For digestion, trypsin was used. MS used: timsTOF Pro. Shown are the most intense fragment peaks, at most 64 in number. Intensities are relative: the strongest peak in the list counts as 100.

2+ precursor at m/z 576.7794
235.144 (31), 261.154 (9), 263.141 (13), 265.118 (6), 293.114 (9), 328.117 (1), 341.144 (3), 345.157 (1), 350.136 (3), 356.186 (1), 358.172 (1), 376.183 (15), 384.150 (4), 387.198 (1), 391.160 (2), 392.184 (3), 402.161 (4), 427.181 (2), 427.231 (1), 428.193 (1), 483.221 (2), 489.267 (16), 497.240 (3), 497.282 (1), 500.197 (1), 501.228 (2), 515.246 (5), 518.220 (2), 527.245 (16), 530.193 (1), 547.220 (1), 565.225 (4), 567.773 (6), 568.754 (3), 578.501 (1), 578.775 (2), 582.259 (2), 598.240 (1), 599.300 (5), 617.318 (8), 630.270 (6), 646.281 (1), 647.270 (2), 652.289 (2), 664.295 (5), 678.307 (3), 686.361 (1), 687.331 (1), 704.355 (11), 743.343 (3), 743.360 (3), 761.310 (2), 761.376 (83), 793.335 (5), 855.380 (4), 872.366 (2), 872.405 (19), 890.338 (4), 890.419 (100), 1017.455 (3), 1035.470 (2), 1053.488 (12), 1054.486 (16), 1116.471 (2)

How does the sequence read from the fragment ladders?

Precursor m/z 576.7794 at 2+ works out to 1151.544 Da neutral mass.

For the y series, read from the C-terminus and start from water plus a proton (19.018):
y2 261.154: +242.136 = possibly E + L/I, or K + N
y3 376.183: +115.029 = D
y4 489.267: +113.084 = L/I
y5 617.318: +128.051 = Q
y6 704.355: +87.037 = S
y7 761.376: +57.021 = G
y8 890.419: +129.043 = E
y9 1053.488: +163.069 = Y
Taking the last y ion from MH+ leaves 99.06 = V

b ions: N-terminus first, starting mass one proton (1.007):
b2 263.141: +262.134 = possibly V + Y
b3 392.184: +129.043 = E
b? 664.295: +272.111 = residues not identified by this step

Combined: VYEGSQLD[242.136]. These steps give only the mass of each gap. L is written for L/I.

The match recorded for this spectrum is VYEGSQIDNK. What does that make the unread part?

NK accounts for the 242.136 gap (calc. 242.138).
Its calculated mass is 1151.546 Da, and the precursor gives 1151.544.

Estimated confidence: 0.99
Explained peaks: y(8)+ 890.42, y(7)+ 761.38, a(2)+ 235.14, y(8)-H2O+ 872.41, y(9)++ 527.25, y(4)+ 489.27, y(3)+ 376.18, b(2)+ 263.14, y(9)+ 1053.49, y(6)+ 704.36, y(2)+ 261.15, int YE 293.11, y(5)+ 617.32, int YE-CO 265.12, p-H2O++ 567.77, b(6)+ 664.30, int EGSQ 402.16, b(3)+ 392.18, int YEG 350.14, y(7)-H2O+ 743.36, y(9)-H2O+ 1035.47, b(6)-NH3+ 647.27, b(5)-H2O+ 518.22, y(6)-NH3+ 687.33, y(3)-H2O+ 358.17, b(6)-H2O+ 646.28